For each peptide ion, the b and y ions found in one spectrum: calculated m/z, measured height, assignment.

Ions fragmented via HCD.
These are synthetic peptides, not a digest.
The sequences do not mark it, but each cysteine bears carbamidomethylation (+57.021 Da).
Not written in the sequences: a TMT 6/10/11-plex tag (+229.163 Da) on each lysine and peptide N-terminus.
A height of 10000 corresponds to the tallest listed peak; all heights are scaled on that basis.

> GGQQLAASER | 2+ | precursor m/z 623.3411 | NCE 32
	175.119=10000 "y1"
	1071.563=7598 "b9"
	855.489=5698 "b7"
	784.451=5098 "b6"
	600.330=4500 "b4"
	713.414=3701 "b5"
	942.521=2700 "b8"
	472.272=2200 "b3"
	533.268=2000 "y5"
	774.410=1600 "y7"
	287.192=1400 "b1"
	959.490=1300 "y9"
	344.213=1200 "b2"
	391.194=1100 "y3"
	646.352=900 "y6"

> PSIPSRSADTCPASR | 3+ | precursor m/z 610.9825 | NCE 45
	175.119=10000 "y1"
	414.255=5801 "b2"
	691.319=5698 "y6"
	527.339=5400 "b3"
	570.814=3701 "b9++"
	430.241=2900 "y4"
	964.415=1700 "y9"
	877.383=1300 "y8"
	621.338=1100 "b10++"
	806.346=1100 "y7"
	262.151=1000 "y2"
	590.271=900 "y5"
	652.804=600 "y12++"
	701.353=600 "b11++"
	711.424=600 "b5"
	434.266=500 "b6++"
	327.223=400 "b1"
	333.188=300 "y3"
	828.914=300 "b14++"
	477.782=200 "b7++"

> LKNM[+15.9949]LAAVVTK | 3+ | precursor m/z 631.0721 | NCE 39
	477.323=10000 "y2"
	576.392=9883 "y3"
	376.276=5884 "y1"
	746.497=5410 "y5"
	407.781=4707 "b3++"
	817.534=4353 "y6"
	675.460=4236 "y4"
	608.878=3765 "b7++"
	573.359=3647 "b6++"
	481.299=3059 "b4++"
	537.841=2471 "b5++"
	343.254=1882 "b1"
	658.412=1647 "b8++"
	814.555=1059 "b3"
	930.619=1059 "y7"
	350.760=941 "b2++"
	700.512=471 "b2"
	707.946=353 "b9++"
	1216.749=353 "b7"
	758.470=235 "b10++"

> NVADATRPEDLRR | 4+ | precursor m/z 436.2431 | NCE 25
	222.656=10000 "y3++"
	649.831=8301 "b10++"
	650.342=5298 "y11++"
	371.876=1000 "y9+++"
	629.346=800 "b4"
	175.119=400 "y1"
	443.282=400 "b2"
	614.823=300 "y10++"
	280.169=200 "y4++"
	344.213=200 "b1"
	523.284=200 "b12+++"
	592.317=200 "b9++"
	479.269=100 "b7++"

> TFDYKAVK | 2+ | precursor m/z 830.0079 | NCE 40
	593.313=10000 "b3"
	376.276=7998 "y1"
	533.855=4500 "y5++"
	331.218=3101 "b1"
	1066.703=3101 "y5"
	1113.635=3101 "b5"
	475.344=3000 "y2"
	1184.672=2800 "b6"
	546.381=2600 "y3"
	756.377=1801 "b4"
	903.639=1500 "y4"
	1283.740=1300 "b7"
	592.839=1000 "b6++"
	478.286=900 "b2"
	1328.798=700 "y7"
	591.368=600 "y6++"

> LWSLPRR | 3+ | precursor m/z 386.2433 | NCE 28
	175.119=10000 "y1"
	214.640=7607 "y3++"
	616.366=7607 "b3"
	428.273=6089 "y3"
	407.738=3586 "y6++"
	343.254=3044 "b1"
	491.805=2174 "b6++"
	529.334=1522 "b2"
	271.182=1414 "y4++"
	314.698=978 "y5++"
	729.450=978 "b4"
	331.220=435 "y2"
	628.389=326 "y5"
	814.468=217 "y6"

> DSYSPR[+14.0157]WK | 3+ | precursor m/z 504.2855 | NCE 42
	562.355=10000 "y2"
	376.276=7598 "y1"
	682.325=6699 "b4"
	595.292=5898 "b3"
	432.229=5698 "b2"
	345.197=4299 "b1"
	583.830=4199 "y7++"
	415.266=1600 "y4++"
	475.251=900 "b6++"
	568.290=900 "b7++"
	458.782=500 "y5++"
	779.377=400 "b5"
	540.314=300 "y6++"
	829.525=200 "y4"